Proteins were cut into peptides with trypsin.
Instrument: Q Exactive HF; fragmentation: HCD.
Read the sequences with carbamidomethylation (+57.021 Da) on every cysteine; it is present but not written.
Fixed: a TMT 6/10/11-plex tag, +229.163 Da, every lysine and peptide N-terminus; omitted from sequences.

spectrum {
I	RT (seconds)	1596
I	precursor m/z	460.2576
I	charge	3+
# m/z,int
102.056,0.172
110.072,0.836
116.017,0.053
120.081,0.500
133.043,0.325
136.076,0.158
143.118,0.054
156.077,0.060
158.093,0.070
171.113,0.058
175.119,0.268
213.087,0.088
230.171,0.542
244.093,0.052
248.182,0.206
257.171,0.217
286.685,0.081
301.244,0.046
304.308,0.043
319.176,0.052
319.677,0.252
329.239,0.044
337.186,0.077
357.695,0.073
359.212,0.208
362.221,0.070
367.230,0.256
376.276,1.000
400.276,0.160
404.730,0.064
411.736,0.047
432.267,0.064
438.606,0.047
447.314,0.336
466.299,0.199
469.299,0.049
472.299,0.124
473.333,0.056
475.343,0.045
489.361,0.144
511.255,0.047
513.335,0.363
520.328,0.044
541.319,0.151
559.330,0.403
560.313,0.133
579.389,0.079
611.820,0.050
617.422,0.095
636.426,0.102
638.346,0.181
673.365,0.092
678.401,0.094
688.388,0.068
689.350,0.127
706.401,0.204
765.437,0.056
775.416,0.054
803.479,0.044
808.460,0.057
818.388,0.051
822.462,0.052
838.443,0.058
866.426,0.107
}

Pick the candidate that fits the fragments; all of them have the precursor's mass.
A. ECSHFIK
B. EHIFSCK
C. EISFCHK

EISFCHK, labeled C. The matched b and y ions number 4 for A, 2 for B and 10 for C.

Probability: 0.98
Explained peaks:
* 102.056 = imm E
* 110.072 = imm H
* 120.081 = imm F
* 133.043 = imm C(cam)
* 230.171 = cleaved tag
* 257.171 = y2++
* 337.186 = y3++
* 359.212 = b1
* 376.276 = y1
* 472.299 = b2
* 513.335 = y2
* 541.319 = b3-H2O
* 559.330 = b3
* 673.365 = y3
* 678.401 = a4
* 688.388 = b4-H2O
* 706.401 = b4
* 866.426 = b5